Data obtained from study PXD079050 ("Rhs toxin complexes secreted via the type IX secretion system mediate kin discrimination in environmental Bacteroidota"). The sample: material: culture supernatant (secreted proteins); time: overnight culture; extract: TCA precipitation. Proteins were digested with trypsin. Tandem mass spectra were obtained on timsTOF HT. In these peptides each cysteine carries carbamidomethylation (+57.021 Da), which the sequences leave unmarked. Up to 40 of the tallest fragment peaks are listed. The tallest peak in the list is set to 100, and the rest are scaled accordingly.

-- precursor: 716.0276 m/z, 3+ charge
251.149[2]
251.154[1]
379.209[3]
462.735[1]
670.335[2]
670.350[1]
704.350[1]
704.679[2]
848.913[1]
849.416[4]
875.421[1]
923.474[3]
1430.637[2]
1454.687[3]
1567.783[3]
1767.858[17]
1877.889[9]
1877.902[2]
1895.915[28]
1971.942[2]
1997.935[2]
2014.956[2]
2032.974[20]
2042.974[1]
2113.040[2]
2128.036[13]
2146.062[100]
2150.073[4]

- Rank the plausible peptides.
  LHQAELDSITDEGKRYDR, near certain, 99%

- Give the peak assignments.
  923.474 y7; 670.335 y11²⁺; 1454.687 y12; 1567.783 y13; 848.913 y14²⁺; 1767.858 y15; 1895.915 y16; 2032.974 y17; 251.149 b2; 379.209 b3; 1971.942 b17; 875.421 y15-H2O²⁺; 1877.902 y16-H2O; 2014.956 y17-H2O; 2146.062 parent